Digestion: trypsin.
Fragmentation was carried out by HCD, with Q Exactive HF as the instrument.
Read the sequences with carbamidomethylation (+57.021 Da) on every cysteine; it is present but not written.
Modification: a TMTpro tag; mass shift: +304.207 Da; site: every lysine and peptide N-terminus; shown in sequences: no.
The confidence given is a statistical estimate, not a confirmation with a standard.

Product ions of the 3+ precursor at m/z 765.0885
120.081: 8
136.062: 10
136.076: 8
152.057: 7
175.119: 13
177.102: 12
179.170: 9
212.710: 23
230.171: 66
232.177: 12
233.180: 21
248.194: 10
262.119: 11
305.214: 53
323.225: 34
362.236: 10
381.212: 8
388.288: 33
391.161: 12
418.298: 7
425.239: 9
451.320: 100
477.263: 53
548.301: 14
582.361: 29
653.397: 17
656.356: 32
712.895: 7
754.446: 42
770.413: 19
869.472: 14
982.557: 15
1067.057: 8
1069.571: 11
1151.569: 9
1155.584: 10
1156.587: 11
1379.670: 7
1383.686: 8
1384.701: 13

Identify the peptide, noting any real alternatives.
1) GDASKEDIDTAMK (secure)

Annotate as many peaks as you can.
* 451.320 = y1
* 582.361 = y2
* 653.397 = y3
* 754.446 = y4
* 869.472 = y5
* 982.557 = y6
* 362.236 = b1
* 477.263 = b2
* 548.301 = b3
* 656.356 = b7(2+)
* 712.895 = b8(2+)
* 770.413 = b9(2+)
* 305.214 = whole tag

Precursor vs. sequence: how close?
m/z (calc) = 765.0890; error = -0.7 ppm.